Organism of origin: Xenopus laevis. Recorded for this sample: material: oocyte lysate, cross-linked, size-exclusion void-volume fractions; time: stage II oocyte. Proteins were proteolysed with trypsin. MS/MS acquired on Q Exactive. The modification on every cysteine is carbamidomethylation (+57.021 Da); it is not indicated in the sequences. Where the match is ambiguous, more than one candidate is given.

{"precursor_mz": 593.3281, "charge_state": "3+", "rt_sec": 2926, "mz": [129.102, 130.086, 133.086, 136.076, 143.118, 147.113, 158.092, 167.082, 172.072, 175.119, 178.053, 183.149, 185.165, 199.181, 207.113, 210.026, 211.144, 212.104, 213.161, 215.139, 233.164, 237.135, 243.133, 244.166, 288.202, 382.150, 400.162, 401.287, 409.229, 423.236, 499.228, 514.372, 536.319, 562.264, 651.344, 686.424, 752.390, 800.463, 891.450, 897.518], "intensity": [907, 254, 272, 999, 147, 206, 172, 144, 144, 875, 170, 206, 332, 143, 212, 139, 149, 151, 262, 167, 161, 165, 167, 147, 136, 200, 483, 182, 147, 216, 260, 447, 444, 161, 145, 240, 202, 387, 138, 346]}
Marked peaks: 158.092 y1-NH3, 175.119 y1, 288.202 y2, 382.150 b3-H2O, 400.162 b3, 401.287 y3, 499.228 b4, 514.372 y4, 686.424 y6, 800.463 y7, 897.518 y8
Peptide call: FDHVPLATPNGDLLIR (prob. 99%)
PTMs: none; Chemical formula: C81H128N22O23; Monoisotopic mass: 1776.9523 Da; Error: +5.7 ppm; Matched intensity: 34%; Cleavages seen: 9 of 15; Protein: ATP-binding cassette sub-family D member 3 (abcd3.S, Q6IRQ1); Measured neutral mass: 1776.962 Da; Order taken from the database: F1-H3, P5-T8, G11-D12